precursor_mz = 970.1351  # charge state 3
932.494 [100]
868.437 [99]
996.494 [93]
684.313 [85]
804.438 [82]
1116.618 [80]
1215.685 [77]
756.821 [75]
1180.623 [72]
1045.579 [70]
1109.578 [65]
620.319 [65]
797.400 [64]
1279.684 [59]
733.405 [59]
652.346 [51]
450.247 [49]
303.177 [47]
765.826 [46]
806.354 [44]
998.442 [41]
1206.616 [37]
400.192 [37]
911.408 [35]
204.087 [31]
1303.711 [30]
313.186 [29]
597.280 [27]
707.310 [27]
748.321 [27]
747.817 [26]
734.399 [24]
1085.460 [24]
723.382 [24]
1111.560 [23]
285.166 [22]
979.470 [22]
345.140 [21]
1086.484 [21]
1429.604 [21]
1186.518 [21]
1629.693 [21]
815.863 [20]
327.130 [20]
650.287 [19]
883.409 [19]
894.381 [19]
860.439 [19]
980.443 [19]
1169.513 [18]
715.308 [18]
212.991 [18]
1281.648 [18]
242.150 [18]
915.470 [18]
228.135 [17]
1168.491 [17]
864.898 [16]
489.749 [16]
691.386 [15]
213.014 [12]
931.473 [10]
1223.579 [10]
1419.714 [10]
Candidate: QRN(+0.98)SYGGFSSTQDTVVALQALSM(+15.99)FGAR
Confidence: uncertain
Other possibilities: Q(+0.98)RNSYGGFSSTQDTVVALQALSM(+15.99)FGAR (uncertain)
From protein: Alpha-2-macroglobulin (DPMN_107739, A0A9D4K7I7); Observed mass: 2907.383 Da
Explained peaks for the first candidate: 242.150 is int LQ; 285.166 is b2; 303.177 is y3; 313.186 is int ALQ; 327.130 is int TQD-H2O; 345.140 is int TQD; 400.192 is b3; 450.247 is y4; 489.749 is y9-H2O++; 597.280 is y5; 620.319 is y6-CH4SO; 650.287 is b5; 684.313 is y6; 707.310 is b6; 715.308 is b13++; 733.405 is y7-CH4SO; 756.821 is b14-H2O++; 765.826 is b14++; 797.400 is y7; 804.438 is y8-CH4SO; 806.354 is b15-H2O++; 864.898 is b16++; 868.437 is y8; 883.409 is a8; 894.381 is b8-NH3; 911.408 is b8; 932.494 is y9-CH4SO; 979.470 is y9-NH3; 996.494 is y9; 998.442 is b9; 1045.579 is y10-CH4SO; 1085.460 is b10; 1109.578 is y10; 1116.618 is y11-CH4SO; 1168.491 is b11-H2O; 1180.623 is y11; 1186.518 is b11; 1215.685 is y12-CH4SO; 1279.684 is y12; 1429.604 is b13; 1629.693 is b15

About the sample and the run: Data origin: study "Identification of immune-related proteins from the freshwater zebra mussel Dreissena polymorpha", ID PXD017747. Source species: Dreissena polymorpha. The peptides come from proteins digested with trypsin. Tandem mass spectra were obtained on Q Exactive HF.